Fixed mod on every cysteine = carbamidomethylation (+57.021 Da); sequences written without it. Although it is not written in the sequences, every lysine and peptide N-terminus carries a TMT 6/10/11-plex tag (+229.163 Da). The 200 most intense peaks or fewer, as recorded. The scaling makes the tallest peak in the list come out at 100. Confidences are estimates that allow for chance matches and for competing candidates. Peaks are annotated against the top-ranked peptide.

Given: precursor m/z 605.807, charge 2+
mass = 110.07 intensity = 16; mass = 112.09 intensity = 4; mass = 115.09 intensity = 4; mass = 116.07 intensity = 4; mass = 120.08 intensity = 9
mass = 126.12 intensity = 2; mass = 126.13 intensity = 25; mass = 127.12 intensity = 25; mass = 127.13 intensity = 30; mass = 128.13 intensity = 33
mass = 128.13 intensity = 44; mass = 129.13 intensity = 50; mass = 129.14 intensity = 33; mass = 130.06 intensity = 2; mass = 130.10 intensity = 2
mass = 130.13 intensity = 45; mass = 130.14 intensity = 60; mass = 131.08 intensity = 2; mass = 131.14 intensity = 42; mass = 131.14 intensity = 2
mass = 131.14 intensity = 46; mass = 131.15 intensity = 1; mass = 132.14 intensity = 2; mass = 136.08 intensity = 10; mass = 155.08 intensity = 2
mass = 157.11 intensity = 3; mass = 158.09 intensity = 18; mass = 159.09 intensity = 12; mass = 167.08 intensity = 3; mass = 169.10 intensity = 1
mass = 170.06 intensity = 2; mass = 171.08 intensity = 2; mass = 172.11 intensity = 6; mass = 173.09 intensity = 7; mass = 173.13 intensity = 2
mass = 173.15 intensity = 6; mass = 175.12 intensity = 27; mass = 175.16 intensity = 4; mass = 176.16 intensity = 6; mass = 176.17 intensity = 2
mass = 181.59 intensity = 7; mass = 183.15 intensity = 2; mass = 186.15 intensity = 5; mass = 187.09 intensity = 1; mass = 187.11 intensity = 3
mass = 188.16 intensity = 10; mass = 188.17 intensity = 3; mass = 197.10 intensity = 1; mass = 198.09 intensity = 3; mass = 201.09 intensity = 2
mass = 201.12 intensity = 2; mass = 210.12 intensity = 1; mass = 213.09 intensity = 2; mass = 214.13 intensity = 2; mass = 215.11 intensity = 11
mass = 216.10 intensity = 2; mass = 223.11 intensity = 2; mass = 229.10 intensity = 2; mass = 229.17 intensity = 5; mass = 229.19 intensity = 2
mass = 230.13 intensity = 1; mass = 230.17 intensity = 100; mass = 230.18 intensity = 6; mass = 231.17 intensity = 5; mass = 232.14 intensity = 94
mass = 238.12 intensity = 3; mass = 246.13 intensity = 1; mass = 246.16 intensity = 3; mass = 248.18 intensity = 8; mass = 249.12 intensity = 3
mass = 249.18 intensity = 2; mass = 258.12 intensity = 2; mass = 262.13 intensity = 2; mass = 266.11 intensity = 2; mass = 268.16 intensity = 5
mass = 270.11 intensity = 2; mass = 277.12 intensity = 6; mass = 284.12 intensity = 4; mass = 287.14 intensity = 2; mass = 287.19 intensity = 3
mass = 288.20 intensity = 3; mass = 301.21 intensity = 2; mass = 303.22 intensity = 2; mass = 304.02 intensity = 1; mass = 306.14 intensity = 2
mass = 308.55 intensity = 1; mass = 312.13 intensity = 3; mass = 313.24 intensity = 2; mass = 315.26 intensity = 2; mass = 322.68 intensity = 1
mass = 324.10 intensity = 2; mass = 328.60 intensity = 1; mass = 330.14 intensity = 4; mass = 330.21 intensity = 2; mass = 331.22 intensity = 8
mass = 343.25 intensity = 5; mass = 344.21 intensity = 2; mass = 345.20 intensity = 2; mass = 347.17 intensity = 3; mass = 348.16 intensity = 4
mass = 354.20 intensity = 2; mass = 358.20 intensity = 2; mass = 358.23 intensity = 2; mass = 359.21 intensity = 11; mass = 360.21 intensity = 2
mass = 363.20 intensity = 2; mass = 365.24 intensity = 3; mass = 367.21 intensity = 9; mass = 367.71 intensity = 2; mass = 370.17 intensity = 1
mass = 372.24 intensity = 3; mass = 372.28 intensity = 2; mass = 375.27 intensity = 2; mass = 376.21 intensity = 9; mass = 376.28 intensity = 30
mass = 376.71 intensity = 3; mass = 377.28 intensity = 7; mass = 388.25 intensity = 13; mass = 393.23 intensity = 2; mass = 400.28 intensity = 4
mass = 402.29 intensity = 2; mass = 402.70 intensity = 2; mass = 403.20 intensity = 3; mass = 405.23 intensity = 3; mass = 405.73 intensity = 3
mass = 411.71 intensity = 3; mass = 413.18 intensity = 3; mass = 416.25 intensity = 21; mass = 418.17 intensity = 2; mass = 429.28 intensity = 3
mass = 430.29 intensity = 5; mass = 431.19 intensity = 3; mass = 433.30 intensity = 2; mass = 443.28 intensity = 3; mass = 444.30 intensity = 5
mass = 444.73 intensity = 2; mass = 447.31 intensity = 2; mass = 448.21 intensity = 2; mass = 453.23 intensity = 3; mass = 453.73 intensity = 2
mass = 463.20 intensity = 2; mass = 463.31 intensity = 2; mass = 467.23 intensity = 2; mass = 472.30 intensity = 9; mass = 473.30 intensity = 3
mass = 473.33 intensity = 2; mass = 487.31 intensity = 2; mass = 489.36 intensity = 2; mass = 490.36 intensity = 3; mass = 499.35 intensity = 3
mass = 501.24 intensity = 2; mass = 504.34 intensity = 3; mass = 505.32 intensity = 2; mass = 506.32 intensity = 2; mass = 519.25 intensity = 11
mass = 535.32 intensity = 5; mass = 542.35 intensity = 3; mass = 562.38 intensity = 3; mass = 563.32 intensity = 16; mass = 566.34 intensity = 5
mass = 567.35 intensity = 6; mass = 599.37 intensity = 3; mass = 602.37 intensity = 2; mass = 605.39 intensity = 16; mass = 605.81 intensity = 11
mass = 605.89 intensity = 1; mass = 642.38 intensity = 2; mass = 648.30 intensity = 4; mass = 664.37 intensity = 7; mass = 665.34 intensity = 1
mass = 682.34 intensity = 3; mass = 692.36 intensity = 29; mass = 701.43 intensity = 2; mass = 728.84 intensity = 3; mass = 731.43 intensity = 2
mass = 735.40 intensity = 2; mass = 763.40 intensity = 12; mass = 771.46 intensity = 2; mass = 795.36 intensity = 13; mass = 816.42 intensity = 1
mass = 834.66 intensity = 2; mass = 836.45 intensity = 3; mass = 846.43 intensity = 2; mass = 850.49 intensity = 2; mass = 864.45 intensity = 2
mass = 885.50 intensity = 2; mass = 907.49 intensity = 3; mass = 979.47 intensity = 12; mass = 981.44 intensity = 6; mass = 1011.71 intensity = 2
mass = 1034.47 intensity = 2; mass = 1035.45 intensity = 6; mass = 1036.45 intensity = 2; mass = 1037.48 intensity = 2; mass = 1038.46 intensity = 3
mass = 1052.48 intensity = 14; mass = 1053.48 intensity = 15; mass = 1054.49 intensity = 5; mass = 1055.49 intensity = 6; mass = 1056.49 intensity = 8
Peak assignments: 175.12 y1 +R, 232.14 y2 +G, 347.17 y3 +D, 448.21 y4 +T, 519.25 y5 +A, 648.30 y6 +E, 795.36 y7 +F, 416.25 b1 +W, 563.32 b2 +F, 692.36 b3 +E, 763.40 b4 +A, 864.45 b5 +T, 979.47 b6 +D, 157.11 y1-H2O, 158.09 y1-NH3, 214.13 y2-H2O, 215.11 y2-NH3, 330.14 y3-NH3, 431.19 y4-NH3, 216.10 y4-NH3++, 501.24 y5-H2O, 846.43 b5-H2O, 388.25 a1, 535.32 a2, 664.37 a3, 735.40 a4, 836.45 a5, 605.81 prec++, 348.16 internal-FEA, 112.09 imm R-NH3, 120.08 imm F, 159.09 imm W, 230.17 intact tag, 126.12 reporter, 126.13 reporter, 127.12 reporter, 127.13 reporter, 128.13 reporter, 128.13 reporter, 129.13 reporter, 129.14 reporter, 130.13 reporter, 130.14 reporter, 131.14 reporter, 131.14 reporter, 131.14 reporter, 131.15 reporter, 231.17 intact tag iso1
Candidate sequences:
- WFEATDGR | 0.99
Mods: only the fixed ones; Chemical formula: C52[13C]4H80N13[15N]O16; Calculated monoisotopic mass: 1209.5981 Da; Backbone bonds with an ion: 7 of 7; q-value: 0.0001

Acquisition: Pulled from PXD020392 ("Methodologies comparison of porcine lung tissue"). The sample is from Sus scrofa domesticus. Sample details: material: lung tissue; tmt mix: control and hydrogen sulfide inhalation lung samples; fraction: fraction 4. The peptides come from proteins digested with trypsin. Tandem mass spectra were obtained on Orbitrap Fusion Lumos by means of HCD fragmentation.